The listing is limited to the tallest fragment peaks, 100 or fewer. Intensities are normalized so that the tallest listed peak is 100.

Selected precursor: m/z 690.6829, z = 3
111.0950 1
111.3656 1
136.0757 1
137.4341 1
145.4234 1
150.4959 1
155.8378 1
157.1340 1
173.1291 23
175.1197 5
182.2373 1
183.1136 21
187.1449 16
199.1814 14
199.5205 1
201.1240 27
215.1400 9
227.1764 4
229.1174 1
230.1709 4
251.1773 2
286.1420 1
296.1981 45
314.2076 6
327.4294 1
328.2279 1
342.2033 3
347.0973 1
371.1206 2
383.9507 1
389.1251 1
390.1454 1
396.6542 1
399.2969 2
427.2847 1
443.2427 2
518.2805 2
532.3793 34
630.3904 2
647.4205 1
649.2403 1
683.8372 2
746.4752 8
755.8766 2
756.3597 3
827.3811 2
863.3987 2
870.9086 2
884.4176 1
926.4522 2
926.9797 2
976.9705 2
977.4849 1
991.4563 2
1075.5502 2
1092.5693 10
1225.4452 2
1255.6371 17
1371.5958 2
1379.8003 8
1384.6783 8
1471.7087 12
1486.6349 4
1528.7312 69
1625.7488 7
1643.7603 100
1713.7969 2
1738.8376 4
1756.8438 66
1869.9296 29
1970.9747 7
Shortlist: {"VTLLDGSEYGC(pam)DVDK(tmt)R": 0.99}
Monoisotopic mass: 2069.0302 Da; Neutral mass: 2069.027 Da
Fragment annotation: 136.0757 [Imm-Y], 173.1291 [a2], 175.1197 [y1], 183.1136 [b2-H2O], 187.1449 [internal TL-CO], 199.1814 [internal LL-CO], 201.1240 [b2], 215.1400 [internal TL], 227.1764 [internal LL], 229.1174 [internal LD], 230.1709 [tag ion], 286.1420 [internal LDG], 296.1981 [b3-H2O], 314.2076 [b3], 342.2033 [internal LLD], 518.2805 [y6++], 532.3793 [y2], 683.8372 [y9-H2O++], 746.4752 [y4], 756.3597 [y11-NH3++], 977.4849 [y15-NH3++], 1075.5502 [y7-NH3], 1092.5693 [y7], 1255.6371 [y8], 1384.6783 [y9], 1471.7087 [y10], 1528.7312 [y11], 1625.7488 [y12-H2O], 1643.7603 [y12], 1738.8376 [y13-H2O], 1756.8438 [y13], 1869.9296 [y14], 1970.9747 [y15]

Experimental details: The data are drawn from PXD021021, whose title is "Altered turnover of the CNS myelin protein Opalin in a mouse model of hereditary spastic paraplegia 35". organism=Mus musculus. The sample: material: brain myelin; mixed conditions: wild type and FA2H knockout at 6, 13 and 17 months. The proteins underwent trypsin digestion. Instrument of acquisition: LTQ Orbitrap Velos. Peaks come from MaxQuant's processed lists, in which most multiply charged fragments are given as 1+.